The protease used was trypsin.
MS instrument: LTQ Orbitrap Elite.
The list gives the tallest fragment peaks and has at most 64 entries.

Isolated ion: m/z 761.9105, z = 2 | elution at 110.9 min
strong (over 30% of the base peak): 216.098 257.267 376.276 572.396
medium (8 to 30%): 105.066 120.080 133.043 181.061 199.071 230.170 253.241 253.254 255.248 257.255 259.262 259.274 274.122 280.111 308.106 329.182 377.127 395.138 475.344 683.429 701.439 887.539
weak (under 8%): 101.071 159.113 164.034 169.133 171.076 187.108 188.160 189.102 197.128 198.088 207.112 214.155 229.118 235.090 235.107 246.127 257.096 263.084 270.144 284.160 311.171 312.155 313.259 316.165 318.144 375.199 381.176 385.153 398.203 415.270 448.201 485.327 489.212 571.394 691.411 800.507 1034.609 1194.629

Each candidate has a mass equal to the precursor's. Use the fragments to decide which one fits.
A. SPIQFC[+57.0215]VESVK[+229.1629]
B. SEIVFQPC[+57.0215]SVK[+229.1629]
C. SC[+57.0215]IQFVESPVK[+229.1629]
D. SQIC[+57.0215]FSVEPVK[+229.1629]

D.

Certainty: near certain
What each peak is:
y(1) 376.276
y(2) 475.344
y(3) 572.396
y(4) 701.439
y(5) 800.507
y(6) 887.539
y(7) 1034.609
y(8) 1194.629
b(2) 216.098
b(3) 329.182
b(4) 489.212
y(4)-H2O 683.429
b(2)-H2O 198.088
b(2)-NH3 199.071
b(3)-H2O 311.171
b(3)-NH3 312.155
int(SV-CO) 159.113
int(PV-CO) 169.133
int(SV) 187.108
int(PV) 197.128
int(FS-CO) 207.112
int(VE) 229.118
int(FS) 235.107
int(IC[+57.0215]-CO) 246.127
int(IC[+57.0215]) 274.122
int(C[+57.0215]F-CO) 280.111
int(C[+57.0215]F) 308.106
int(C[+57.0215]FS-H2O) 377.127
int(C[+57.0215]FS) 395.138
imm Q 101.071
imm F 120.080
imm C(cam) 133.043
whole tag 230.170